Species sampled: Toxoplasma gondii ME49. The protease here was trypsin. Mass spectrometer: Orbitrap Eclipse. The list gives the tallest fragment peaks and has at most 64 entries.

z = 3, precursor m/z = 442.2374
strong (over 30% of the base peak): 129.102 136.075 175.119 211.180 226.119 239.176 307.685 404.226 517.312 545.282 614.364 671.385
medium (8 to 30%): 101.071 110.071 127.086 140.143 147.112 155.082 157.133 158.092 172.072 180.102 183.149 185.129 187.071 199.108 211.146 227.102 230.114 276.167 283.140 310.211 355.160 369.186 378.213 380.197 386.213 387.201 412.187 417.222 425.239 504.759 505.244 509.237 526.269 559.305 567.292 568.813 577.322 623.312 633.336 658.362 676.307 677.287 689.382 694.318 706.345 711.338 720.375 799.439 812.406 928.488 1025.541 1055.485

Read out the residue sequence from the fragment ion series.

Precursor record: m/z 442.2374 | charge 3+ | neutral mass 1323.690 Da.

We read the y series from the C-terminus, starting from water plus a proton (19.018):
y1 175.119: +156.101 = R
y2 276.167: +101.048 = T
y3 404.226: +128.059 = Q
y4 517.312: +113.086 = L/I
y5 614.364: +97.052 = P
y6 671.385: +57.021 = G
y7 799.439: +128.054 = Q
y8 928.488: +129.049 = E
y9 1025.541: +97.053 = P
Last y -> MH+ (whole peptide): 299.16 = a gap, perhaps L/I + W

Start at 1.007 (a proton) and follow the b series from the N-terminus:
b2 172.072: +171.065 = a gap, perhaps G + N
b 711.338: +539.266 = a gap, not read here

Given the precursor mass, the b ion at 172.072 and the y ion at 1025.541 break bonds that are 128.09 apart: K

Combined: [171.065]KPEQGPLQTR. These steps give only the mass of each gap. I and L are not distinguished.

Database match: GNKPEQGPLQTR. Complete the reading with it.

GN weighs 171.064, for the gap of 171.065.
Whole peptide: calculated 1323.690 Da, measured 1323.690.

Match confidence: 0.99
Fragment matches:
y1 +R: 175.12
y2 +T: 276.17
y3 +Q: 404.23
y4 +L: 517.31
y5 +P: 614.36
y5^2+: 307.69
y6 +G: 671.39
y7 +Q: 799.44
y8 +E: 928.49
y9 +P: 1025.54
y10^2+ +K: 577.32
b2 +GN: 172.07
b7: 711.34
y1-NH3: 158.09
y3-H2O: 386.21
y3-NH3: 387.20
y9-NH3^2+: 504.76
y10-NH3^2+: 568.81
b3-NH3: 283.14
b4-NH3: 380.20
b5-NH3: 509.24
b7-NH3: 694.32
int GP-CO: 127.09
int GP: 155.08
int PL-CO: 183.15
int PE-CO: 199.11
int PL: 211.15
int PE: 227.10
int QT: 230.11
int PEQ: 355.16
int PEQG: 412.19
immonium Q: 101.07